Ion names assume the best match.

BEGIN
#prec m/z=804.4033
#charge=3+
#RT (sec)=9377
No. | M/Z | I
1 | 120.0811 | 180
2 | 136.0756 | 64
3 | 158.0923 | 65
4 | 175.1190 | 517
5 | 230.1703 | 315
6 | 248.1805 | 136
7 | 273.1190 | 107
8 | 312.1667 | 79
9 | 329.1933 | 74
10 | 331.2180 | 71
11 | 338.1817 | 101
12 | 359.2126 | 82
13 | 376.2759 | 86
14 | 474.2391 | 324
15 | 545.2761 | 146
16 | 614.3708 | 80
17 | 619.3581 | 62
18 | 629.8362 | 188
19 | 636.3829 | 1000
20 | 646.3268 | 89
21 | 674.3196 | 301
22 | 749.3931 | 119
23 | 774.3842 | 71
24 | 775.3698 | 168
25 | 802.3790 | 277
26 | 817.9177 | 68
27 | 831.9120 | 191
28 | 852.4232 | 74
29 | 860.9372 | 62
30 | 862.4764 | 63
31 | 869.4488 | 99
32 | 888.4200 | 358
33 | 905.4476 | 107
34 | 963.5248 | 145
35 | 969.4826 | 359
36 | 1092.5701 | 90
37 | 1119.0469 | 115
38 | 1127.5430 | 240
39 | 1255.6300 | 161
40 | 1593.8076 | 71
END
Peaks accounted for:
mz,ion
175.12,y1 +R
329.19,y3 +PG
636.38,y6 +PPL
614.37,b4
629.84,b9++
888.42,b14++
1119.05,b19++
158.09,y1-NH3
312.17,y3-NH3
619.36,y6-NH3
230.17,tag ion
Potential peptides:
  [TMT6plex]-AEALMRELDEEGSDPPLPGR (prob. 90%)
Calculated monoisotopic mass: 2410.2001 Da; Mass error: -5.0 ppm; Intensity explained: 41%; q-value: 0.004; From protein: Protein cholesin (CHLSN, Q9BRJ6); Location: 163-182; Precursor neutral mass: 2410.188 Da; Order taken from the database: A1-L4, M5-D9, E10-D14, P15-L17, P18-G19

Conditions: The analysed material came from Homo sapiens. Sample details: material: lung tissue; clinical group: never-smoker lung adenocarcinoma without EGFR or ALK alteration; extract: tryptic peptides, high-pH reversed-phase fraction, global proteome; fraction: 19. The digesting enzyme was trypsin. MS instrument: Q Exactive | fragmentation: HCD.